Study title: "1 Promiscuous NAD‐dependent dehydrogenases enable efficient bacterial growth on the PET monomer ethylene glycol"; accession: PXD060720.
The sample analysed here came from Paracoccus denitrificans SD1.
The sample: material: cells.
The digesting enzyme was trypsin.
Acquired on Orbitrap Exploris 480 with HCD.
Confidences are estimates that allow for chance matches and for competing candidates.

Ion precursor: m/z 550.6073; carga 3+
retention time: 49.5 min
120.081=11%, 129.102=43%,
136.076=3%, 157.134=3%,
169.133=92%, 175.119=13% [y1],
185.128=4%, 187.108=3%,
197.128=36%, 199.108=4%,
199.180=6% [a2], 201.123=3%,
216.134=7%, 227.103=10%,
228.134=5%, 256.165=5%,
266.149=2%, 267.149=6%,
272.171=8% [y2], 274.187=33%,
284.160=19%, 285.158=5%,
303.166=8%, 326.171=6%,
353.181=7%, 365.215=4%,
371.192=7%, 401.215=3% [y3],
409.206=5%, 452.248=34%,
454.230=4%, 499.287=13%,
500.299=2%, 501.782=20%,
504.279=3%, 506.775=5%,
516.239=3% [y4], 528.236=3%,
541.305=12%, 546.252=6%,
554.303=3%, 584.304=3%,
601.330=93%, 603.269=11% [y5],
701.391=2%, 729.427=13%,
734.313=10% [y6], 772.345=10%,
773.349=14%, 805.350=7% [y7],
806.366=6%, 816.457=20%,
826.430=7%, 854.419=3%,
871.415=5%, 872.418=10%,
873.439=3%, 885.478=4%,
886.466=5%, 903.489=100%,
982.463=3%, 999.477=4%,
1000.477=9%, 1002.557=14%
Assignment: LLSTETSLAMSDEPR (0.90)
Formula: C68H116N18O27S
Calculated monoisotopic mass: 1648.7978 Da
Bonds covered: 7 of 14
Taxon: Paracoccus denitrificans
Residues the ladder does not order: L1-L8